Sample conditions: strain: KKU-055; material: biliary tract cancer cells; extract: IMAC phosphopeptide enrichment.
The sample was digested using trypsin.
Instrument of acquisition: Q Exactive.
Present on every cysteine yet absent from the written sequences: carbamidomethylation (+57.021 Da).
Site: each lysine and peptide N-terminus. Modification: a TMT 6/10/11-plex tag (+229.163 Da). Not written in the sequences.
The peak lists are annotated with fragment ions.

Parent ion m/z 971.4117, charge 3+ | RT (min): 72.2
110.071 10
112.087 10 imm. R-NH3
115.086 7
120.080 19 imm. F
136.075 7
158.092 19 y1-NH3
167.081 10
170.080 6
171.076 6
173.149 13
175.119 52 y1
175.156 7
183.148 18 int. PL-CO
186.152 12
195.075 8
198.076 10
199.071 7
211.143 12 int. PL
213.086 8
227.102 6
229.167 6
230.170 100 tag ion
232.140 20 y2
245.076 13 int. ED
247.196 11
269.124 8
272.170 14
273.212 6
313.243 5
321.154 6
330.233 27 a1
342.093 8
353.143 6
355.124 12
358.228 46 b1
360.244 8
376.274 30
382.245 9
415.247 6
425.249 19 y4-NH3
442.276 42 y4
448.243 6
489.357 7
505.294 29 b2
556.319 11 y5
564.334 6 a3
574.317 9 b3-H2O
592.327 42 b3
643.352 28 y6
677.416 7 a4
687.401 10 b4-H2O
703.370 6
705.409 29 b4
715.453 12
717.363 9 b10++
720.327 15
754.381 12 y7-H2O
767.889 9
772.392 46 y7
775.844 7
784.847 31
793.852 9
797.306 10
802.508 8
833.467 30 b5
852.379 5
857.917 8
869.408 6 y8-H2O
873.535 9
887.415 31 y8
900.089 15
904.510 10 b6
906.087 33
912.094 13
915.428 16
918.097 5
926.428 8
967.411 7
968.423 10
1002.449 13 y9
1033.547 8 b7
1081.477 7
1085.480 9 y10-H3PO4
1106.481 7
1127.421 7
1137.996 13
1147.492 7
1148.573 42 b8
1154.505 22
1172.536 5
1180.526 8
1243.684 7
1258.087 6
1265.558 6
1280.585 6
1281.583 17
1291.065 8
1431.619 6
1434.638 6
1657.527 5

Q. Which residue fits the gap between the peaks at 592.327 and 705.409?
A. The gap amounts to 113.082; the matching residue is leucine or isoleucine (L/I) at residue mass 113.084.

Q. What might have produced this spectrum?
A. QFSIQAEDERES[Phospho]T[Phospho]DDESNPLGR
Reliability: very strong, 99%

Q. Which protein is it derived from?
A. E3 ubiquitin-protein ligase TRIP12 (TRIP12, Q14669), residues 1365 to 1386.

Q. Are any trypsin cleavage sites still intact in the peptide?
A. Uncut after R10; total 1.

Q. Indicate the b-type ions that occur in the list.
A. b1, b2, b3, b4, b5, b6, b7, b8 and b10.